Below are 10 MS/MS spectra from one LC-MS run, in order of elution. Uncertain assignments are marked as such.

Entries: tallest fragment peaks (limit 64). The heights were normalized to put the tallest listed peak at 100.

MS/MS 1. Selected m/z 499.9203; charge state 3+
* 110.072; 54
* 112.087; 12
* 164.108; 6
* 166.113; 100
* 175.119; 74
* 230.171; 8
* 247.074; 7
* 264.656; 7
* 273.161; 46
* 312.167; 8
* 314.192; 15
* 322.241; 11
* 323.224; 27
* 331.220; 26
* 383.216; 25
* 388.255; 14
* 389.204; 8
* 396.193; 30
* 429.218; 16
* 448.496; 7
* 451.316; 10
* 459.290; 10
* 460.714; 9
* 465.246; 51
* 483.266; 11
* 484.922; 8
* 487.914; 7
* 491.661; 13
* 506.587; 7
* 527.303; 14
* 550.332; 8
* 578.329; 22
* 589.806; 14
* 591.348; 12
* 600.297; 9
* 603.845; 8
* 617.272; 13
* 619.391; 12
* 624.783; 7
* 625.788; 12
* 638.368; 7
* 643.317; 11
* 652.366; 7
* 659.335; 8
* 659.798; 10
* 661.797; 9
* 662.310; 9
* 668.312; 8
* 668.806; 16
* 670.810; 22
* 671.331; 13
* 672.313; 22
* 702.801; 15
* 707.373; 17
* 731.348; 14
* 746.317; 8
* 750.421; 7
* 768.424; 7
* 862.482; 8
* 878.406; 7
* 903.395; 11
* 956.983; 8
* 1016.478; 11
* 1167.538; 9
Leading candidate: (+304.21)-C(+57.02)LEMDVDRR
Match confidence: near certain, 99%
Modifications: a TMTpro tag on the N-terminus and carbamidomethylation on C1
Chemical formula: C54[13C]7H105N17[15N]2O20S2
Calculated mass: 1496.7400 Da
Precursor error: -0.6 ppm
Backbone bonds with an ion: 6 of 8
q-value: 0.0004
From protein: Serine/threonine-protein kinase PAK 3 (PAK3, O75914)
Order not shown by the fragments: M4-D5, V6-D7
Annotation: 112.087 imm R-17, 166.113 y2(2+), 175.119 y1, 247.074 internal MD, 273.161 y4(2+), 314.192 y2-17, 331.220 y2, 396.193 y6(2+), 429.218 y3-17, 460.714 y7(2+), 465.246 b1, 527.303 y4-18, 550.332 a2, 578.329 b2, 643.317 y5-17, 662.310 b8(2+), 707.373 b3, 903.395 y7-17, 1016.478 y8-17, 1167.538 b7

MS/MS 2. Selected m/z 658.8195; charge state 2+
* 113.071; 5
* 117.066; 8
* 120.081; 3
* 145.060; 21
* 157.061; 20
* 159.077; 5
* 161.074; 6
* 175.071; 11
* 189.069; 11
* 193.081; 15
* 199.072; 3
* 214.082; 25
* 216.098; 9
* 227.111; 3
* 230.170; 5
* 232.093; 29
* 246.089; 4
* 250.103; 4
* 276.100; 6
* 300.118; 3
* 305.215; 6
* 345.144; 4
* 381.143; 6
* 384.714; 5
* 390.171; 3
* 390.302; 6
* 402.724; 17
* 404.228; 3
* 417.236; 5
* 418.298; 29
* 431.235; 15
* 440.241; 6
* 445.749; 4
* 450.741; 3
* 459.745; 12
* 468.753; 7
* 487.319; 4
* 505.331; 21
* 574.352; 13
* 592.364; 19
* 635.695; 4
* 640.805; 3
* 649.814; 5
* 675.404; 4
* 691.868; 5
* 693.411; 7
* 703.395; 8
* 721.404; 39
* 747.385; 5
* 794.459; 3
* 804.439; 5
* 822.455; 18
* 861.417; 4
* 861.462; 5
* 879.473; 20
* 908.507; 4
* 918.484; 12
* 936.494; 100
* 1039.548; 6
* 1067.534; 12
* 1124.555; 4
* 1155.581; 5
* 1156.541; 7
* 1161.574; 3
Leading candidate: (+304.21)-LSSETGGMGSS
Match confidence: near certain, 99%
Modifications: a TMTpro tag on the N-terminus
Chemical formula: C46[13C]7H90N12[15N]2O22S
Calculated mass: 1315.6250 Da
Precursor error: -0.4 ppm
Backbone bonds with an ion: 9 of 10
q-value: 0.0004
From protein: Poly(rC)-binding protein 2 (PCBP2, Q15366)
Order not shown by the fragments: none
Annotation: 117.066 internal GS-28, 145.060 internal GS, 159.077 internal TG, 161.074 internal GM-28, 175.071 y2-18, 189.069 internal GM, 193.081 y2, 216.098 internal TGG, 232.093 y3-18, 246.089 internal GGM, 250.103 y3, 276.100 internal MGS, 305.215 tag ion, 381.143 y4, 390.302 a1, 418.298 b1, 487.319 b2-18, 505.331 b2, 574.352 b3-18, 592.364 b3, 649.814 prec-18(2+), 693.411 a4, 703.395 b4-18, 721.404 b4, 794.459 a5, 804.439 b5-18, 822.455 b5, 861.462 b6-18, 879.473 b6, 918.484 b7-18, 936.494 b7, 1067.534 b8, 1124.555 b9

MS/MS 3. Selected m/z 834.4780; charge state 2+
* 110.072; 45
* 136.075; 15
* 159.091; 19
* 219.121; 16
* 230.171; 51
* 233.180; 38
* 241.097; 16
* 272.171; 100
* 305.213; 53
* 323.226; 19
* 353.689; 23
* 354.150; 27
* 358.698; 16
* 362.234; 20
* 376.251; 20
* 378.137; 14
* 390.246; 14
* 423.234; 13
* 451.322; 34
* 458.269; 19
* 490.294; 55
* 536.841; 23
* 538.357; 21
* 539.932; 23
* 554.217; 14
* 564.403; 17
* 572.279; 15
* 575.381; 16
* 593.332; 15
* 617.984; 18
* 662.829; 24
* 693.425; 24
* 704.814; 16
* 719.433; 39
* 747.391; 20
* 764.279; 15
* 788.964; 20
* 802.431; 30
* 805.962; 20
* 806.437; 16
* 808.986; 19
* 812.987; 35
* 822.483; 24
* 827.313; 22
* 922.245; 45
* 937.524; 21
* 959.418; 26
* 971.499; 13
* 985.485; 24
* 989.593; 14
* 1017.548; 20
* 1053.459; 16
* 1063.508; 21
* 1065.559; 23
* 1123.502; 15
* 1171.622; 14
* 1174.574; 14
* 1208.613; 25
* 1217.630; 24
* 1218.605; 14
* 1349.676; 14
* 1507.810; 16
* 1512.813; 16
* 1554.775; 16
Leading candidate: (+304.21)-GQLQDELEK(+304.21)
Match confidence: very likely, 90%
Modifications: a TMTpro tag on the N-terminus and a TMTpro tag on K9
Chemical formula: C60[13C]14H124N14[15N]4O24
Calculated mass: 1666.9387 Da
Precursor error: +1.6 ppm
Backbone bonds with an ion: 6 of 8
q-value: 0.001
From protein: ELKS/Rab6-interacting/CAST family member 1 (ERC1, Q8IUD2)
Order not shown by the fragments: E6-E8
Annotation: 305.213 tag ion, 362.234 b1, 451.322 y1, 490.294 b2, 575.381 a3, 822.483 y4, 937.524 y5, 1065.559 y6, 1217.630 b8

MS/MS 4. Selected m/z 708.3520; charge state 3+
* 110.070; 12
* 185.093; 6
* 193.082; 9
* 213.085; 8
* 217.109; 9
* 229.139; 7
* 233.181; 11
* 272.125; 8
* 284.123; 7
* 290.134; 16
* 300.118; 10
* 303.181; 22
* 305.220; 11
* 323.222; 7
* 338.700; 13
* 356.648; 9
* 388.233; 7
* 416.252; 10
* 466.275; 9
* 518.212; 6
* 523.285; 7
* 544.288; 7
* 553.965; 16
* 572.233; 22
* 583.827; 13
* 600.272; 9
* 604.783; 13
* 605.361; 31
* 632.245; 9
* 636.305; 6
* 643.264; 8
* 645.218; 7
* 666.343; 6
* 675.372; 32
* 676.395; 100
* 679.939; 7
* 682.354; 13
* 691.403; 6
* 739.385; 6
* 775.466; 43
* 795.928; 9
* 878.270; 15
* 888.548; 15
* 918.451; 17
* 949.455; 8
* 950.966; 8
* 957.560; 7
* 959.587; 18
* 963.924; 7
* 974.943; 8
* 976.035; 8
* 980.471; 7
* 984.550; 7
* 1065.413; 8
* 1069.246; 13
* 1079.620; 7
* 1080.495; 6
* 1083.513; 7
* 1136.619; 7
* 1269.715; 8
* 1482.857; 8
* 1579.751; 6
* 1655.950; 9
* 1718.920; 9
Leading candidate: (+304.21)-GATAAVLAPDSSNASSEPSS
Match confidence: very likely, 90%
Modifications: a TMTpro tag on the N-terminus
Chemical formula: C81[13C]7H144N22[15N]2O36
Calculated mass: 2122.0351 Da
Precursor error: -0.4 ppm
Backbone bonds with an ion: 7 of 19
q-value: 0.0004
From protein: Selenide, water dikinase 2 (SEPHS2, Q99611)
Order not shown by the fragments: G1-A4, P9-E17
Annotation: 193.082 y2, 272.125 y3-18, 284.123 internal APD, 290.134 y3, 300.118 internal PDS, 572.233 internal PDSSNA, 605.361 b4, 676.395 b5, 775.466 b6, 888.548 b7, 959.587 b8

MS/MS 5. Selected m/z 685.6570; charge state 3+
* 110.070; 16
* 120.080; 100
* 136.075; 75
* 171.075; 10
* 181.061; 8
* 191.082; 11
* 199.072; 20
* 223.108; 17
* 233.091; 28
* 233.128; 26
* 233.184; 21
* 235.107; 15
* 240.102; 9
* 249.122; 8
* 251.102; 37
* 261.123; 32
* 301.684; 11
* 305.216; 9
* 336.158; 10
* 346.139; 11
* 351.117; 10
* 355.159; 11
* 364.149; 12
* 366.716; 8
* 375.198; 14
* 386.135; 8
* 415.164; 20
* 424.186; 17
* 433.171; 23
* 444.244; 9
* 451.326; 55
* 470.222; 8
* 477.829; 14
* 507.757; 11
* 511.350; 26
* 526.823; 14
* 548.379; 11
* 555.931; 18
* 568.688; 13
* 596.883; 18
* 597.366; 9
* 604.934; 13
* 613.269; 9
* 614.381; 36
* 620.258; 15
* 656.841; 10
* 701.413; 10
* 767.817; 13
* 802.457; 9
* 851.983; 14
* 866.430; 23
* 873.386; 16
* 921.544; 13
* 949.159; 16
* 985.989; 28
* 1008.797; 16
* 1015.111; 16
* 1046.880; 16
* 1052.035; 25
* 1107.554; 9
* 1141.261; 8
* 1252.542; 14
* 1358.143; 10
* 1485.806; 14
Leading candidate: (+42.01)-SSFSYEPYYSTSYK(+304.21)
Match confidence: very likely, 90%
Modifications: acetylation on the N-terminus and a TMTpro tag on K14
Chemical formula: C90[13C]7H132N16[15N]2O31
Calculated mass: 2053.9481 Da
Precursor error: +0.5 ppm
Backbone bonds with an ion: 5 of 13
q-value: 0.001
From protein: Neurofilament light polypeptide (NEFL, P07196)
Order not shown by the fragments: S1-F3, S4-E6, P7-S10, Y13-K14
Annotation: 120.080 imm F, 136.075 imm Y, 199.072 b2-18, 336.158 a3, 346.139 b3-18, 364.149 b3, 424.186 internal PYY, 433.171 b4-18, 614.381 y2, 656.841 y8(2+), 701.413 y3, 802.457 y4

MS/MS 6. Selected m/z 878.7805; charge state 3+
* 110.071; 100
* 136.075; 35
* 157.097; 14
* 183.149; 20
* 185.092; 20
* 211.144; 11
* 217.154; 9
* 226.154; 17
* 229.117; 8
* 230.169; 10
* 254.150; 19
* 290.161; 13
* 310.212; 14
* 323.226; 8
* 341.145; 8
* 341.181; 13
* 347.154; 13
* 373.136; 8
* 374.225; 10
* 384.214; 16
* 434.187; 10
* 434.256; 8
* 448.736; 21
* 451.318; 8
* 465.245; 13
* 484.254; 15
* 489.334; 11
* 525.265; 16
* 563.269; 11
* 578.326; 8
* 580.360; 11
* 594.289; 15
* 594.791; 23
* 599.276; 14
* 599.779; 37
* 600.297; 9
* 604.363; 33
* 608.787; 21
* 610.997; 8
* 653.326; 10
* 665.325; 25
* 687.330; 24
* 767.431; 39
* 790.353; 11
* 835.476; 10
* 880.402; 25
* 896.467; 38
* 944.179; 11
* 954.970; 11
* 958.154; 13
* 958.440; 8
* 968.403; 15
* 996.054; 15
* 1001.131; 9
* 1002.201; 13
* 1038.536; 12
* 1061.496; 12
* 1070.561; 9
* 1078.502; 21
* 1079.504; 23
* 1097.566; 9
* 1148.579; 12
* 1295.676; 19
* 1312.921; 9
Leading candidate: (+304.21)-IADYEAASAVPGVAAEQPGVSPSGS
Match confidence: very likely, 90%
Modifications: a TMTpro tag on the N-terminus
Chemical formula: C108[13C]7H181N27[15N]2O41
Calculated mass: 2633.3145 Da
Precursor error: +1.9 ppm
Backbone bonds with an ion: 9 of 24
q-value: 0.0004
From protein: Mitochondrial import inner membrane translocase subunit Tim10 B (TIMM10B, Q9Y5J6)
Order not shown by the fragments: I1-A2, S8-V10, P11-Q17, P18-V20, P22-S25
Annotation: 136.075 imm Y, 254.150 internal VPG, 341.181 internal PGVS, 347.154 y4, 434.187 y5, 489.334 b2, 525.265 internal PGVAAE, 604.363 b3, 687.330 y8, 767.431 b4, 896.467 b5, 1038.536 b7, 1295.676 b10

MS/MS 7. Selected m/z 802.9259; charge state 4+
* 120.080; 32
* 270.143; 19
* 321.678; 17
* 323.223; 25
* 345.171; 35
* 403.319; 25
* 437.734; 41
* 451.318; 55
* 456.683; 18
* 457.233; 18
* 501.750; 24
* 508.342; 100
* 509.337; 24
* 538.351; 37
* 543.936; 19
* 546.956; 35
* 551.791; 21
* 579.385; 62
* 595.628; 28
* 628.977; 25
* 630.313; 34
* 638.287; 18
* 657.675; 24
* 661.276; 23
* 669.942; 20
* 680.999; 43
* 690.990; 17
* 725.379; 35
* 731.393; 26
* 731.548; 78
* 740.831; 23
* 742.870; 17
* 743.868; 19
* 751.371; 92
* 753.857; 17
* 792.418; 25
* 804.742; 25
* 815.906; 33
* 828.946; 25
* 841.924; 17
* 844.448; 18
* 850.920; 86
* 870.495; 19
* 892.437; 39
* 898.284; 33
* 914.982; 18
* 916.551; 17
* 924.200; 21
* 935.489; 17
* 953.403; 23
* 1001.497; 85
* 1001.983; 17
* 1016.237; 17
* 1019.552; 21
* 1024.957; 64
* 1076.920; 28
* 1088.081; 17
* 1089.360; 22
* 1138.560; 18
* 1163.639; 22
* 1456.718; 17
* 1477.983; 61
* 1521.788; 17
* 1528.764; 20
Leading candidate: (+304.21)-DRPVAGEDDLEQATEALDSISLAGK(+304.21)
Match confidence: very likely, 90%
Modifications: a TMTpro tag on the N-terminus and a TMTpro tag on K25
Chemical formula: C124[13C]14H228N32[15N]4O50
Calculated mass: 3207.6756 Da
Precursor error: -0.3 ppm
Backbone bonds with an ion: 7 of 24
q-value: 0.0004
From protein: WD repeat-containing protein 81 (WDR81, Q562E7)
Order not shown by the fragments: D1-D9, L10-E11, Q12-A13, T14-A16, L17-L22
Annotation: 451.318 y1, 508.342 y2, 579.385 y3, 630.313 b9(2+), 742.870 b11-17(2+), 751.371 b11(2+), 841.924 b13-18(2+), 850.920 b13(2+), 892.437 b14-18(2+), 1001.497 b16(2+)

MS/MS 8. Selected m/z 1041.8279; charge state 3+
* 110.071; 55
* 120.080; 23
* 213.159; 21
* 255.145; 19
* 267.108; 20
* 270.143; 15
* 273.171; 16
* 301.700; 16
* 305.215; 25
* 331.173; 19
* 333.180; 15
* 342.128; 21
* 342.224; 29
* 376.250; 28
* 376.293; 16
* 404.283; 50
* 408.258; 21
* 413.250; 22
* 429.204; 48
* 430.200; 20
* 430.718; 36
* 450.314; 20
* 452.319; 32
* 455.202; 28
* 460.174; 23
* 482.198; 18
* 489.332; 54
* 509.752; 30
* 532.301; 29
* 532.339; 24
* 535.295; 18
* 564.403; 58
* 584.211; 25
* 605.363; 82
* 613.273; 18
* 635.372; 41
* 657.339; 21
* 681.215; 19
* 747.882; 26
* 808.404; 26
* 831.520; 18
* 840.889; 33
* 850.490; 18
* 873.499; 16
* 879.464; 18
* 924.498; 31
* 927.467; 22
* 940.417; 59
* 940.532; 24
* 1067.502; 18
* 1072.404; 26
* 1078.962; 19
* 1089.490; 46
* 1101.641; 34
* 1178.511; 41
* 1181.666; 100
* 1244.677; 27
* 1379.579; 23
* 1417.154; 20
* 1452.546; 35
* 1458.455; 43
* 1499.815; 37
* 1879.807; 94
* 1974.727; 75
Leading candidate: (+304.21)-VPDEDASLIPPEMDNEC(+57.02)VAQTWFR
Match confidence: toss-up, 60%
Annotation: 120.080 imm F, 305.215 tag ion, 376.293 a1, 404.283 b1, 808.404 y6, 940.417 y15(2+), 1067.502 y8, 1244.677 b9, 1879.807 y15

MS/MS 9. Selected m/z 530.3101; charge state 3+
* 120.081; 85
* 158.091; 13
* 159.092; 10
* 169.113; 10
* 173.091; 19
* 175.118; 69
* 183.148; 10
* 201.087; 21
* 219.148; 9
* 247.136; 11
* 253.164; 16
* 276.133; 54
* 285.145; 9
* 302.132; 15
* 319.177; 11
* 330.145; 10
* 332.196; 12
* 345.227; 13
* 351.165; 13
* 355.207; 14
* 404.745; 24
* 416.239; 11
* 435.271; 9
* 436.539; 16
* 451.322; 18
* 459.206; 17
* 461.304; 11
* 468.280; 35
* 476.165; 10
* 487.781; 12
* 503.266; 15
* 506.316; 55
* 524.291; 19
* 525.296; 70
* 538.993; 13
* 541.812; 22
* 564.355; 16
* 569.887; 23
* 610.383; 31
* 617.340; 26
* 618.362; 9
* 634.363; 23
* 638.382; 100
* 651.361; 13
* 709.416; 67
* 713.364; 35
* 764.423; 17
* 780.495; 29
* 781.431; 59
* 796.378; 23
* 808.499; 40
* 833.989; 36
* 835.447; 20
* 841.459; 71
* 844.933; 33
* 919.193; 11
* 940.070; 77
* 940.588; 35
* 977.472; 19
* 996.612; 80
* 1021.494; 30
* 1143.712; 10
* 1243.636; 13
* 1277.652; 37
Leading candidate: (+304.21)-YGLAVFQAFLR
Match confidence: near certain, 99%
Modifications: a TMTpro tag on the N-terminus
Chemical formula: C71[13C]7H118N16[15N]2O17
Calculated mass: 1587.9098 Da
Precursor error: -0.8 ppm
Backbone bonds with an ion: 8 of 10
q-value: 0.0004
From protein: Regulator of G-protein signaling 3 (RGS3, P49796)
Order not shown by the fragments: Q7-A8, F9-L10
Annotation: 120.081 imm F, 158.091 y1-17, 175.118 y1, 332.196 internal AFL, 435.271 y3, 468.280 b1, 525.296 b2, 610.383 a3, 617.340 y5-17, 634.363 y5, 638.382 b3, 709.416 b4, 781.431 y6

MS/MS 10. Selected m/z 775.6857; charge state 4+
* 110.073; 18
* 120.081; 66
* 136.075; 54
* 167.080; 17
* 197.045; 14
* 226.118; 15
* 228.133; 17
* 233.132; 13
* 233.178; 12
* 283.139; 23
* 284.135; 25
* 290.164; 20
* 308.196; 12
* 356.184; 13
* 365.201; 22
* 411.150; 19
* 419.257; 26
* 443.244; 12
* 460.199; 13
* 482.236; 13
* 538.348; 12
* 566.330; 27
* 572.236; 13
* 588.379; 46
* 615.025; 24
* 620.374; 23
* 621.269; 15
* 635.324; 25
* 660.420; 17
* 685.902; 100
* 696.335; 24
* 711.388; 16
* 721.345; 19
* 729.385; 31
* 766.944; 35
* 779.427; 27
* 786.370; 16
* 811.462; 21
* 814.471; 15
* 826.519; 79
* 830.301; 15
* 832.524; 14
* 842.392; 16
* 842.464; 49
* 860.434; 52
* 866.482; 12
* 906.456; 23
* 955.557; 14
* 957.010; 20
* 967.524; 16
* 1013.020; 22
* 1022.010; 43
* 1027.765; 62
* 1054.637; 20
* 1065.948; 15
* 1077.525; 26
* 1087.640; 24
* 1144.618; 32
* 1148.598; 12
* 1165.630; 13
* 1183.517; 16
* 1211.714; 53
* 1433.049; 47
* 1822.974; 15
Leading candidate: (+304.21)-NFYIIVPPLTLNFVEHSISC(+57.02)K(+304.21)
Match confidence: very likely, 90%
Modifications: a TMTpro tag on the N-terminus, carbamidomethylation on C20 and a TMTpro tag on K21
Chemical formula: C133[13C]14H229N29[15N]4O37S
Calculated mass: 3098.7124 Da
Precursor error: +0.4 ppm
Backbone bonds with an ion: 7 of 20
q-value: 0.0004
From protein: WASH complex subunit 4 (WASHC4, Q2M389)
Order not shown by the fragments: P7-S17, I18-K21
Annotation: 110.073 imm H, 120.081 imm F, 136.075 imm Y, 308.196 internal PPL, 419.257 b1, 566.330 b2, 711.388 b3-18, 729.385 b3, 811.462 y4, 842.464 b4, 955.557 b5, 1054.637 b6

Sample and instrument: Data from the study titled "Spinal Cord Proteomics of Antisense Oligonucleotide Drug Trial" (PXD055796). Organism: Homo sapiens. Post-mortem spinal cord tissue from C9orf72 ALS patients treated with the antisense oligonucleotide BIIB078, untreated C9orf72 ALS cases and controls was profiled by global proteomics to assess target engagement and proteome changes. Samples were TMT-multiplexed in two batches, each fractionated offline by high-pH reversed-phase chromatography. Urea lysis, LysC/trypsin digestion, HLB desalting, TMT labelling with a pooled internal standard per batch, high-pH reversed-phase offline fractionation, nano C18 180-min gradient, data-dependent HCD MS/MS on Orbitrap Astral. Experimental condition: run type: fraction series; material: spinal cord tissue; extract: high-pH reversed-phase peptide fraction; fraction: 55. The enzyme used for digestion was trypsin. Fragmentation by HCD; spectra measured on Orbitrap Astral.